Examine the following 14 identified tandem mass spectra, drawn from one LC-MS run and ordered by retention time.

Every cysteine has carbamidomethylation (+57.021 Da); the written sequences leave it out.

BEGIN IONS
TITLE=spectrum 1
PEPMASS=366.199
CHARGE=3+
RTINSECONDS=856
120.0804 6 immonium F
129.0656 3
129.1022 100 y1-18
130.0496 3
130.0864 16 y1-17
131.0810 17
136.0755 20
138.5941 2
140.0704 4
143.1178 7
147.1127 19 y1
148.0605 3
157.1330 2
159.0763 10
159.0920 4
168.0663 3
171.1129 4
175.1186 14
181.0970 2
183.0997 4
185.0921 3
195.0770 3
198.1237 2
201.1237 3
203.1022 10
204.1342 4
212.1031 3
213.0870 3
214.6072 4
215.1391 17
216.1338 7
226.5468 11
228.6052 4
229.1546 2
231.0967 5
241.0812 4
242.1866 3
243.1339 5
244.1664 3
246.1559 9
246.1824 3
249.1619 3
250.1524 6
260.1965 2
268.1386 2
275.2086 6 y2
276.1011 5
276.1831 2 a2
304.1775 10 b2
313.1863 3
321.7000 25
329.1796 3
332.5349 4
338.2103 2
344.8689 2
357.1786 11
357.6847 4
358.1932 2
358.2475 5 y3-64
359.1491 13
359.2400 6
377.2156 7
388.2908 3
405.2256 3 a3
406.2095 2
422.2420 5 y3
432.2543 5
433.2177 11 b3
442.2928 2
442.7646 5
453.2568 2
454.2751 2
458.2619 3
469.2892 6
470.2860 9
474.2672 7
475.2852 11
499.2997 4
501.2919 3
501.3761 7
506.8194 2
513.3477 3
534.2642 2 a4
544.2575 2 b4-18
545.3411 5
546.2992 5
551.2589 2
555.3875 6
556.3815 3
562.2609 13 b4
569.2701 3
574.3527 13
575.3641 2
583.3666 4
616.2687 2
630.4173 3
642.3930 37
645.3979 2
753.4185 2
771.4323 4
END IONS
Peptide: RFEEIM[+15.9949]KK
Conf.: 90%
Other possibilities: none in contention
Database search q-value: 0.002 | Organism: Fervidobacterium changbaicum

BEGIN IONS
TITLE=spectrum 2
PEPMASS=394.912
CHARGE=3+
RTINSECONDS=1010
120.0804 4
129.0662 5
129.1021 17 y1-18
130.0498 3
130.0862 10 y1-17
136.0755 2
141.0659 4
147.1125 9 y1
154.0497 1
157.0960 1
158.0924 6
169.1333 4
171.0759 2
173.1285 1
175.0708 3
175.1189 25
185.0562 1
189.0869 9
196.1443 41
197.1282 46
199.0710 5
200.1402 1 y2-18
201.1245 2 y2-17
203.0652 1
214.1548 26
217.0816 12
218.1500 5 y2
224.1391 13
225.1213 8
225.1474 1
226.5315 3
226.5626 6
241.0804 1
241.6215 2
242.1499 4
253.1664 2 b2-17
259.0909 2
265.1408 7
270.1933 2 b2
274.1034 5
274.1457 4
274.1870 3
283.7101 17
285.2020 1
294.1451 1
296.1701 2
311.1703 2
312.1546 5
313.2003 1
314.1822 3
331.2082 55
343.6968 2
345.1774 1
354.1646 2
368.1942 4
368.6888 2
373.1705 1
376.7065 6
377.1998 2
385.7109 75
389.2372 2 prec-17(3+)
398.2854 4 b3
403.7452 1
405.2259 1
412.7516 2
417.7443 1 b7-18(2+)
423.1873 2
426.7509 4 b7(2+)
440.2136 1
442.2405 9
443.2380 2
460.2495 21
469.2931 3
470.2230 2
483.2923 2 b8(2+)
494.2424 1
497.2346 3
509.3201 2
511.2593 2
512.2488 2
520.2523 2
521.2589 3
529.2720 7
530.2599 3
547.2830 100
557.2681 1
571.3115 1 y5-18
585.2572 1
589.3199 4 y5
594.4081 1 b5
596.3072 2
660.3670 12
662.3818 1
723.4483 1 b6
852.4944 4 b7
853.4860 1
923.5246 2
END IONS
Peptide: IRKPVEEIAK
Conf.: 90%
Other possibilities: none in contention
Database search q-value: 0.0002 | Organism: Fervidobacterium changbaicum
Likely also present: QLSEGVR, charge 2, m/z 394.72; its peaks: 175.1189 is y1 | 242.1499 is b2 | 274.1870 is y2 | 331.2082 is y3 | 460.2495 is y4 | 547.2830 is y5 | 660.3670 is y6

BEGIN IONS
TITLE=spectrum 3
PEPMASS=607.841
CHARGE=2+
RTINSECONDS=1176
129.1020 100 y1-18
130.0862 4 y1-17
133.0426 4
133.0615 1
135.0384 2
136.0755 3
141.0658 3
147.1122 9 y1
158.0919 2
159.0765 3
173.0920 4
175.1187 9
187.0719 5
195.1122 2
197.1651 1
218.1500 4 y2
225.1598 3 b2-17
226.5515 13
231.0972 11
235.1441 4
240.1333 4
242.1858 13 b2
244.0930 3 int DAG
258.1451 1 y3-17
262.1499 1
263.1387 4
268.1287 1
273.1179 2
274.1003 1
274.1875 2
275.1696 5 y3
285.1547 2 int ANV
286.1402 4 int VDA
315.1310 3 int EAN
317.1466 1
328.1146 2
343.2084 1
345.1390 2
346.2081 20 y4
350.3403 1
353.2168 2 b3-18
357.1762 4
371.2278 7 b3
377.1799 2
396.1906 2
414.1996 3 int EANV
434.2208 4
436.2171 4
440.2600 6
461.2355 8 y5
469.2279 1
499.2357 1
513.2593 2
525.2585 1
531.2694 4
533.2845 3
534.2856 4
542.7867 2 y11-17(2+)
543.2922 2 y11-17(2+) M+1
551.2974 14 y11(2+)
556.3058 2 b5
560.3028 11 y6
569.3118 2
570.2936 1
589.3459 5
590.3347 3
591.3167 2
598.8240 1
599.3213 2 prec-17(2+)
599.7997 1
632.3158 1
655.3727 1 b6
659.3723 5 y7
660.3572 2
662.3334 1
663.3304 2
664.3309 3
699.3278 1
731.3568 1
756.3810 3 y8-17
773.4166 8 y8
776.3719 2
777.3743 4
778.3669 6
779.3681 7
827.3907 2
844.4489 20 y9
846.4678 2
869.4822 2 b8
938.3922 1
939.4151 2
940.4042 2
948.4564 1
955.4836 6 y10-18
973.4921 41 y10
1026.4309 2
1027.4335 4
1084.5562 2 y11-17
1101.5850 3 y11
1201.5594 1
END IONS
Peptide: LKEANVVDAGAK
Conf.: 99%
Other possibilities: none in contention
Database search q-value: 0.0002 | Organism: Fervidobacterium changbaicum

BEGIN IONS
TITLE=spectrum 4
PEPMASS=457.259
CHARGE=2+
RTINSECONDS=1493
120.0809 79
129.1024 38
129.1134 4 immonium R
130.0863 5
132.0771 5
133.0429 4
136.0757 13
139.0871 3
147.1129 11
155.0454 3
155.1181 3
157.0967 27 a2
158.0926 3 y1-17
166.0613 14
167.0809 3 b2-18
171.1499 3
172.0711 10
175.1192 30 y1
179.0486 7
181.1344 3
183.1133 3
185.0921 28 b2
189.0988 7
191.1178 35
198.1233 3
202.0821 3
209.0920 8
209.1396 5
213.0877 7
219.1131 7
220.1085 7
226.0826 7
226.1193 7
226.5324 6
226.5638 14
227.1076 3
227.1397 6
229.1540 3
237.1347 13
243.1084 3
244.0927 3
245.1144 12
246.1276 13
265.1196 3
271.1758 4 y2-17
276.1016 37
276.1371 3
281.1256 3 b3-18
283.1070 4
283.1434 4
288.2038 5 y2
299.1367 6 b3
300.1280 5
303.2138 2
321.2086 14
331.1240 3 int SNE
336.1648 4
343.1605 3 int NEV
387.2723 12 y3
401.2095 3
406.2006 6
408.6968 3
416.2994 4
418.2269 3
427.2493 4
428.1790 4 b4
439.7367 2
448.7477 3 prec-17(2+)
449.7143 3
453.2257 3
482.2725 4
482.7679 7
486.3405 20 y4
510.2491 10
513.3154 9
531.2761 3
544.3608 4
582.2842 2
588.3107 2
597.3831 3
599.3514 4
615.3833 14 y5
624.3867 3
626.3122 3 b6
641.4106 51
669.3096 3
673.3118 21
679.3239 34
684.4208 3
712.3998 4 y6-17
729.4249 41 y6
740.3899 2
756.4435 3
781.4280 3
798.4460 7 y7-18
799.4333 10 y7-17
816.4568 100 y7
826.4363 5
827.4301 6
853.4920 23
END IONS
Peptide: PSNEVVIR
Conf.: 99%
Other possibilities: none in contention
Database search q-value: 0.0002 | Organism: Fervidobacterium changbaicum
Likely also present: AFGNQPDPQLRK, charge 3, m/z 457.58; its peaks: 147.1129 is y1 | 219.1131 is b2 | 276.1371 is b3 | 303.2138 is y2 | 416.2994 is y3 | 544.3608 is y4 | 641.4106 is y5 | 853.4920 is y7

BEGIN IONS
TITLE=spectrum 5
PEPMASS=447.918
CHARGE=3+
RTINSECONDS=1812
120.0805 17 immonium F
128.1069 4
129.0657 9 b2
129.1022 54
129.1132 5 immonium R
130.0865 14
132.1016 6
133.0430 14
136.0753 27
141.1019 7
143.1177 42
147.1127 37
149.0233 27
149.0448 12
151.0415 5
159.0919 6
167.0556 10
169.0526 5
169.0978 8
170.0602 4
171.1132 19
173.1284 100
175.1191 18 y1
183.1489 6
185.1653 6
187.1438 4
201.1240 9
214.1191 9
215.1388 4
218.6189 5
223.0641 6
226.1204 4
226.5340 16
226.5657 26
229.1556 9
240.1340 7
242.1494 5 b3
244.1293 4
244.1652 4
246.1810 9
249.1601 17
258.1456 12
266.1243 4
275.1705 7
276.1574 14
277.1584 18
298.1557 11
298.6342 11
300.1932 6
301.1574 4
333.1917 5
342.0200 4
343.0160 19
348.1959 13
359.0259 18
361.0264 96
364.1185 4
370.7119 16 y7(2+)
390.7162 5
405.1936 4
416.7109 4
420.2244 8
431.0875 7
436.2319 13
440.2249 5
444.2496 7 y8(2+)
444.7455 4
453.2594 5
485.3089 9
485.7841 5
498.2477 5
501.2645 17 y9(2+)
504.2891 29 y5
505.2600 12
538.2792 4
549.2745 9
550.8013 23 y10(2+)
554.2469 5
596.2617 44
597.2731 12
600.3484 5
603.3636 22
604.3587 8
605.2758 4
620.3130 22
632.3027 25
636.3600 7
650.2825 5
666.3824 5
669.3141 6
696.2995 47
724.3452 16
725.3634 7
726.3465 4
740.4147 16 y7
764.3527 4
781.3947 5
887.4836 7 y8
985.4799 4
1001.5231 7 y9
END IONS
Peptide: AGIVNFHVGSGKR
Conf.: 90%
Other possibilities: none in contention
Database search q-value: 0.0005 | Organism: Fervidobacterium changbaicum

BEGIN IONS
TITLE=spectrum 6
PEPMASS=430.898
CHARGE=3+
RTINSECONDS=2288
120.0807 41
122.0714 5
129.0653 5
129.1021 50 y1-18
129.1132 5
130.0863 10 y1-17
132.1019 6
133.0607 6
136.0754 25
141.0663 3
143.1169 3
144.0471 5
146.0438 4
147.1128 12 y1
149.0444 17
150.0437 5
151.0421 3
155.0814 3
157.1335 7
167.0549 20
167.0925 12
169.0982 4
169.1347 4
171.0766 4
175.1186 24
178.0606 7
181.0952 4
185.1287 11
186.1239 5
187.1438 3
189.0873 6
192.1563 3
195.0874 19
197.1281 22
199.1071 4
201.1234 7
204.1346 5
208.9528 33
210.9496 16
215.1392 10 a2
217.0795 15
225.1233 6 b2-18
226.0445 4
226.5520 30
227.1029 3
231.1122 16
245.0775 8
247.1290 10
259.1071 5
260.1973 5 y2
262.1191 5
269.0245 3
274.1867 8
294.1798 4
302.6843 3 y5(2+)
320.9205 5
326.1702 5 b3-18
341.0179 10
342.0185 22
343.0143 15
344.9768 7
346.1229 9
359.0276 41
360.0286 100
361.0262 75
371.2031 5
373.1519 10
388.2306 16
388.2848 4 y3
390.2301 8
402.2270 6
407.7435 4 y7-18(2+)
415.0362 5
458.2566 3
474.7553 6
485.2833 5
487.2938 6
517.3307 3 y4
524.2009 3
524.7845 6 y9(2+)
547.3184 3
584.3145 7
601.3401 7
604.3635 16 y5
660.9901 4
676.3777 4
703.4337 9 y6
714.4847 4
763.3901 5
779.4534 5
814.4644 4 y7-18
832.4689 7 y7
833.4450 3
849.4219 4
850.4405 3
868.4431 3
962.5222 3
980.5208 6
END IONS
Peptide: ELTDEVSEKIK
Conf.: 90%
Other possibilities: none in contention
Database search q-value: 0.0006 | Organism: Fervidobacterium changbaicum

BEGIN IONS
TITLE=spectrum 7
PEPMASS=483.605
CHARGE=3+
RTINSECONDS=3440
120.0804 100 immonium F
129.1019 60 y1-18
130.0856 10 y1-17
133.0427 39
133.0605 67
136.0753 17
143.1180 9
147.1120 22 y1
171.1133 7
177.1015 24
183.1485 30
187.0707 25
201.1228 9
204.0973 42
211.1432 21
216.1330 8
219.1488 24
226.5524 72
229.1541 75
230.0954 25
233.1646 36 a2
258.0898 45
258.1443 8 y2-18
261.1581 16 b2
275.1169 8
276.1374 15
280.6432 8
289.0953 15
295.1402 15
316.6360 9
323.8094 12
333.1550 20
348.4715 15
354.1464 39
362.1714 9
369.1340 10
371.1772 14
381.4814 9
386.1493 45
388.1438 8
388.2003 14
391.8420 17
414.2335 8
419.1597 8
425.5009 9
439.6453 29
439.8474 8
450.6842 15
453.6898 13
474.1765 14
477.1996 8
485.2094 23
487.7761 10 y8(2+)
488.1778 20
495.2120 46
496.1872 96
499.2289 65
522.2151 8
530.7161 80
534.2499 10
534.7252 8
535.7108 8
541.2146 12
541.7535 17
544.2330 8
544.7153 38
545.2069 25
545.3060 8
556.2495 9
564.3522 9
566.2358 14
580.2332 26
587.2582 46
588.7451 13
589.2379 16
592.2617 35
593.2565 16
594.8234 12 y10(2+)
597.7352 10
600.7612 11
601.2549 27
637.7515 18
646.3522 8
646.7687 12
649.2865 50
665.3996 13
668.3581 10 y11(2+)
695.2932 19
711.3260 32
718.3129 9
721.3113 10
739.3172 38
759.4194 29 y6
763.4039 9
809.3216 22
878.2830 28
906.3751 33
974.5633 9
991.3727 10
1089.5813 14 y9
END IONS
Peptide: IFVDSKLEQLEK
Conf.: 90%
Other possibilities: none in contention
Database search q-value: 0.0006 | Organism: Fervidobacterium changbaicum

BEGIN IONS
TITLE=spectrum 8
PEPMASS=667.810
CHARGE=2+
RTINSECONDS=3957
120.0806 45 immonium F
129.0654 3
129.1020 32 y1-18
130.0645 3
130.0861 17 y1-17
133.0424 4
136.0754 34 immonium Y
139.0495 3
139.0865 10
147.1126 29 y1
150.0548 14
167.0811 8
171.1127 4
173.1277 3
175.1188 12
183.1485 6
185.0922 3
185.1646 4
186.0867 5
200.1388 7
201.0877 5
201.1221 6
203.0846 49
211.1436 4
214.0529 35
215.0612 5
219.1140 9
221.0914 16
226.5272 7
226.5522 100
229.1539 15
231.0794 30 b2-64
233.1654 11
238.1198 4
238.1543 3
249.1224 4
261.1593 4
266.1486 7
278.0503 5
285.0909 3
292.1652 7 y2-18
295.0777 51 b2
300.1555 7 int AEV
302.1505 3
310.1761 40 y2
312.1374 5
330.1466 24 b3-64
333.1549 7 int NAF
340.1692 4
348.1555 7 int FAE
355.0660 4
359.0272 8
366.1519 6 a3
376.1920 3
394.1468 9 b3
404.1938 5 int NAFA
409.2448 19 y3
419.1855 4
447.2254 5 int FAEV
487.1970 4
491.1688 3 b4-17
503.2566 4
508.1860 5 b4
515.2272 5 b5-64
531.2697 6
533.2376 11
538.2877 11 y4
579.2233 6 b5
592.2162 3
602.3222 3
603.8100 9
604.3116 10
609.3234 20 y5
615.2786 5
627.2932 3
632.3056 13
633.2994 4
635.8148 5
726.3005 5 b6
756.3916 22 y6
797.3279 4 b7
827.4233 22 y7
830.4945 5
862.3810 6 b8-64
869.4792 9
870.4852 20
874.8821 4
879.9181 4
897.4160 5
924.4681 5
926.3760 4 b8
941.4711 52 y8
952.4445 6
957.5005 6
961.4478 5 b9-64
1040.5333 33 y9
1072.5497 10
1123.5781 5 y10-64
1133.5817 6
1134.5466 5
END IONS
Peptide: M[+15.9949]M[+15.9949]VNAFAEVYK
Conf.: 99%
Other possibilities: none in contention
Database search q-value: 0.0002 | Organism: Fervidobacterium changbaicum

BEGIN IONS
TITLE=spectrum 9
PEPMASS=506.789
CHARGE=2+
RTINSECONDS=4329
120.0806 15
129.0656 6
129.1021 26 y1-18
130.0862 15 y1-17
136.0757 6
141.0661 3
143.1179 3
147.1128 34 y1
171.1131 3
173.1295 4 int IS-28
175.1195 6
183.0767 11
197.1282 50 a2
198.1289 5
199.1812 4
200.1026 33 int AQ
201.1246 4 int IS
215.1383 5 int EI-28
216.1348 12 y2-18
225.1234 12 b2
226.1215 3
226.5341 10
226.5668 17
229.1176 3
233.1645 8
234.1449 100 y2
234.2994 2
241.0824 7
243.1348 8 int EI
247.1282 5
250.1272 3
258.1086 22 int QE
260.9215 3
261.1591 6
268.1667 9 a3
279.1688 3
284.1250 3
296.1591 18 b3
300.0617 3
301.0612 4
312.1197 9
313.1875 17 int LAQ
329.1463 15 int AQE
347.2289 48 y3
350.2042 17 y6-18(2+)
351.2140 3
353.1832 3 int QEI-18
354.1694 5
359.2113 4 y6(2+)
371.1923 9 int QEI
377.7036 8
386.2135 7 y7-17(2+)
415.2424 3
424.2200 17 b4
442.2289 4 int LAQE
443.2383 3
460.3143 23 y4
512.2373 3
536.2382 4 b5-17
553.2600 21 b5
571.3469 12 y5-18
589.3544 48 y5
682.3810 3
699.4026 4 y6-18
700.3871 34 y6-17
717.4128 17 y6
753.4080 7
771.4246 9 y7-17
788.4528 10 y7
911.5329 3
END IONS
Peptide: [-17.0265]-QLAQEIISK
Conf.: 99%
Other possibilities: none in contention
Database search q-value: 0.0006 | Organism: Fervidobacterium changbaicum

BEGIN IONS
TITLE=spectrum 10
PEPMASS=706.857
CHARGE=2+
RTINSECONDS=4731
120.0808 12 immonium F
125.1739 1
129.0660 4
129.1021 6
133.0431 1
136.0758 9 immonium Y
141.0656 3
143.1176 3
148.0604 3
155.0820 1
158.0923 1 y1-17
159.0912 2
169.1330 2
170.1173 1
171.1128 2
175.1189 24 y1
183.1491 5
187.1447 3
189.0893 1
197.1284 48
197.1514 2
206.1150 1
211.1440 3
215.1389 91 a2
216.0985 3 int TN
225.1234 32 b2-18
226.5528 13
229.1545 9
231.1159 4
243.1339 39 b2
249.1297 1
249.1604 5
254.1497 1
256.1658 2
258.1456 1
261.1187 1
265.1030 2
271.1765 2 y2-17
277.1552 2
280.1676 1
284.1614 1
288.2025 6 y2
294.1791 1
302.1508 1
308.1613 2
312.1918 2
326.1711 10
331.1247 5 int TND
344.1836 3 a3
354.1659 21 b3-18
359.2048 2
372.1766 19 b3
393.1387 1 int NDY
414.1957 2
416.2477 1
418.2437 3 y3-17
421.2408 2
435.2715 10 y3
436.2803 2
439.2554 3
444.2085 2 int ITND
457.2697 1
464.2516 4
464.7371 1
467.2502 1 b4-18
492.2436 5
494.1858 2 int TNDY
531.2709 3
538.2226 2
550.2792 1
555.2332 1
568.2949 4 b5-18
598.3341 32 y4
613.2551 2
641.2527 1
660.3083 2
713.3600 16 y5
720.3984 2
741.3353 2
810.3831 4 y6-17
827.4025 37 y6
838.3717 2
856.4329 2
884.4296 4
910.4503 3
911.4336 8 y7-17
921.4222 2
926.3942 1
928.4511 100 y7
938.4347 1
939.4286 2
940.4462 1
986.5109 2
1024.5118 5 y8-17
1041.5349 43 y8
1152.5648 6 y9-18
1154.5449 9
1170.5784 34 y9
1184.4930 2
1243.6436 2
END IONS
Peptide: ELEITNDYFIR
Conf.: 99%
Other possibilities: none in contention
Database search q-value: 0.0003 | Organism: Fervidobacterium changbaicum

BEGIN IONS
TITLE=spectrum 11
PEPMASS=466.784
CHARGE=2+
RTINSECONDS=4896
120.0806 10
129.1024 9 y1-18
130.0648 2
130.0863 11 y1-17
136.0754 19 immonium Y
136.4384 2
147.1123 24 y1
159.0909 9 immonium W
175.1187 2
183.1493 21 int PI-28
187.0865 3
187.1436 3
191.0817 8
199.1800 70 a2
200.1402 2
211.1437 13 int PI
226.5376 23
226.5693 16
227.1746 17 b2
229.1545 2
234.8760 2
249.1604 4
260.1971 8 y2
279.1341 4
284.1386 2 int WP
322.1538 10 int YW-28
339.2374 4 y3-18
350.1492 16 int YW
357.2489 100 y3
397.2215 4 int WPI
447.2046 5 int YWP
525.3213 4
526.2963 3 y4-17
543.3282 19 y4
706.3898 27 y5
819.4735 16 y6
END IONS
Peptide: LLYWPIK
Conf.: 99%
Other possibilities: none in contention
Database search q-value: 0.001 | Organism: Fervidobacterium changbaicum

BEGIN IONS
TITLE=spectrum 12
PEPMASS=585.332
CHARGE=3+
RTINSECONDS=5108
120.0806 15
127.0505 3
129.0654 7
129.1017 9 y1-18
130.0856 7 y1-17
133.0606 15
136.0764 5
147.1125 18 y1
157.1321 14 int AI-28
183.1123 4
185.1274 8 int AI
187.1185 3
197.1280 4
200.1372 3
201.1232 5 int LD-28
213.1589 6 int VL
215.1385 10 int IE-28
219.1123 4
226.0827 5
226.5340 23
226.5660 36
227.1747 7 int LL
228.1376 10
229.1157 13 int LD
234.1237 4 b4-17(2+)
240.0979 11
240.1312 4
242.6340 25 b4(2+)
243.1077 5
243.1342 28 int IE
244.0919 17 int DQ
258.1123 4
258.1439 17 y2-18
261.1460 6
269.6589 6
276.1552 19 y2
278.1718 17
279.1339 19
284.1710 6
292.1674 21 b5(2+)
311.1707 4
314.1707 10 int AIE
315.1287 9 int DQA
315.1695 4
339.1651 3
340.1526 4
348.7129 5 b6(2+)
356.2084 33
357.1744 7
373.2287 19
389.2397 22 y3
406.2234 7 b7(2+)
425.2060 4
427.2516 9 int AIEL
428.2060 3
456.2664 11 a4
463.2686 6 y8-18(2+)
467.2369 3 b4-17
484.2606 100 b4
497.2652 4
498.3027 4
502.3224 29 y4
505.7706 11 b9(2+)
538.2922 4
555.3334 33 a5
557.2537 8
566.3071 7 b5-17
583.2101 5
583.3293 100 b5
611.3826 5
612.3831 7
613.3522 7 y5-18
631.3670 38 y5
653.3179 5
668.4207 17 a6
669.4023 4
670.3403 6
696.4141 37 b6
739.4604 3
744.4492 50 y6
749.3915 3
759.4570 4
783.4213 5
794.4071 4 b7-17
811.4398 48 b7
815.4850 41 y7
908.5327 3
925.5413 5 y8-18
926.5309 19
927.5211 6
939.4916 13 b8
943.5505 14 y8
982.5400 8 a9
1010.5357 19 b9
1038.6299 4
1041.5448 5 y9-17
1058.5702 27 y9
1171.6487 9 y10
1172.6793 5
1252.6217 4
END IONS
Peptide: RAQQVLDQAIELLEK
Conf.: 99%
Other possibilities: none in contention
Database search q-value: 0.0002 | Organism: Fervidobacterium changbaicum
Likely also present: EQVQNILSNIITIHK, charge 3, m/z 584.00; its peaks: 284.1710 is y2 | 357.1744 is b3 | 498.3027 is y4 | 611.3826 is y5 | 1038.6299 is y9

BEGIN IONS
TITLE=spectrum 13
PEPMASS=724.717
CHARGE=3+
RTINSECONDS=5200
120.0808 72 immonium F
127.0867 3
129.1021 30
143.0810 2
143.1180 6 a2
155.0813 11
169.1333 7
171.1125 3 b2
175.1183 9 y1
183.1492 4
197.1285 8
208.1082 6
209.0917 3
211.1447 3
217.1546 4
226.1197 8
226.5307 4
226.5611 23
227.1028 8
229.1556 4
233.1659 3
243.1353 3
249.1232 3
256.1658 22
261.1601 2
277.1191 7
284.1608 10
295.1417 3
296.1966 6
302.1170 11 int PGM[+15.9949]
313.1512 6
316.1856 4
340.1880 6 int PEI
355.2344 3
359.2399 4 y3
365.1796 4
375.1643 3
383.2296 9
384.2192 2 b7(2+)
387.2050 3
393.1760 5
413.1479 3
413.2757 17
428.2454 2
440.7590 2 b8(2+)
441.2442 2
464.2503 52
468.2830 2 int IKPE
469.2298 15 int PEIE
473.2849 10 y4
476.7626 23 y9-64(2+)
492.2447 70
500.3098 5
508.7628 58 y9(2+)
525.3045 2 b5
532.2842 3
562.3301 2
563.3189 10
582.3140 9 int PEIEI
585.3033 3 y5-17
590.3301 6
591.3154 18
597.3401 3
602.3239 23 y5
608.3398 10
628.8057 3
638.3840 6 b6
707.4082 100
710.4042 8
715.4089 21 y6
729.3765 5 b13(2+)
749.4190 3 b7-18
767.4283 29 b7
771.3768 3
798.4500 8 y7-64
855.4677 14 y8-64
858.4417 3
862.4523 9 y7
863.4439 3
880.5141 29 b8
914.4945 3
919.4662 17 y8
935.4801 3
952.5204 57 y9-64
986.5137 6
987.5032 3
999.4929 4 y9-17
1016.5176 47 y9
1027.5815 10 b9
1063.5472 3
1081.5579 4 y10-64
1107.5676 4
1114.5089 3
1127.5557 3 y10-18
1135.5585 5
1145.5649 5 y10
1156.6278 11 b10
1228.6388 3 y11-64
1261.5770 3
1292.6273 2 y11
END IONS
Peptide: GIKPEIEIFEPGM[+15.9949]IENALR
Conf.: 99%
Other possibilities: none in contention
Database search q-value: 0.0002 | Organism: Fervidobacterium changbaicum

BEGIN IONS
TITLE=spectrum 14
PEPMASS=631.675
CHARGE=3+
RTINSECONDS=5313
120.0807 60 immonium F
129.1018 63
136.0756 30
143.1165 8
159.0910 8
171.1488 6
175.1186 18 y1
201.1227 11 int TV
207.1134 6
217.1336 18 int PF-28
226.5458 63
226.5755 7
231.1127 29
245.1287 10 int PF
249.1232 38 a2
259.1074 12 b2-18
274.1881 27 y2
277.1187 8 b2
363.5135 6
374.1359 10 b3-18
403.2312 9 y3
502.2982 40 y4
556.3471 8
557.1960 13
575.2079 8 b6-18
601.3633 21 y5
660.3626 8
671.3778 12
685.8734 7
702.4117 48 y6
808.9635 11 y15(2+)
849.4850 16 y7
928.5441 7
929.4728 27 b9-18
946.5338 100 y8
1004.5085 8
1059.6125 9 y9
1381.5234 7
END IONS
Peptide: EFDGSGIKIPFTVVEVR
Conf.: 99%
Other possibilities: none in contention
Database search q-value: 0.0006 | Organism: Fervidobacterium changbaicum

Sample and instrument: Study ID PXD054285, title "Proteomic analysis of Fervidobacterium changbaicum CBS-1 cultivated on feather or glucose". Organism of origin: Fervidobacterium changbaicum. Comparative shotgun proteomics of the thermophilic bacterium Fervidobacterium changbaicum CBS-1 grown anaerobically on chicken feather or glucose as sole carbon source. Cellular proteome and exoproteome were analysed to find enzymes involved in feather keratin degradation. Bead-beating protein extraction, short SDS-PAGE migration, single band excision, cysteine alkylation, trypsin digestion; Exploris 480 data-dependent acquisition, label-free spectral counting. Recorded for this sample: strain: CBS-1; genome: CP026721. Digest: trypsin. The mass spectrometer was Orbitrap Exploris 480.